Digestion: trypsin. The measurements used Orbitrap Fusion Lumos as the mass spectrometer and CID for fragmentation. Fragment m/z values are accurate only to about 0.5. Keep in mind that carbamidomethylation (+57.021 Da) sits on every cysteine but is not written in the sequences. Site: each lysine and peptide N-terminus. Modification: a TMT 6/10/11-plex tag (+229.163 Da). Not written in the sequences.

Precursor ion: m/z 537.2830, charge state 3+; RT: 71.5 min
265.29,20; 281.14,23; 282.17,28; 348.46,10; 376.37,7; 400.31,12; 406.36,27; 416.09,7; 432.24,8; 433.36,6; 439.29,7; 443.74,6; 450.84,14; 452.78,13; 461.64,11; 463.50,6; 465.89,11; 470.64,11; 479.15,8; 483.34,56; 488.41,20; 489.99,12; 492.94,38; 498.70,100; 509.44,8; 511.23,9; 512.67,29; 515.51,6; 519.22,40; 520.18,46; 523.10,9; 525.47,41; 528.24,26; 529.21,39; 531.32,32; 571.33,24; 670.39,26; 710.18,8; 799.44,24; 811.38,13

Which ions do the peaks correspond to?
{"y4+": 432.24, "y5+": 529.21, "y5++": 265.29, "y6+": 710.18, "y7+": 811.38, "y7++": 406.36, "y8++": 470.64, "y9++": 520.18, "b3+": 571.33, "b4+": 670.39, "b5+": 799.44, "b5++": 400.31, "b6++": 450.84, "y8-H2O++": 461.64, "y5-H2O+ or y9-H2O++": 511.23, "prec-H2O+++": 531.32}

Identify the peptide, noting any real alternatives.
VLEVETT(+79.97)PGSLR (95%)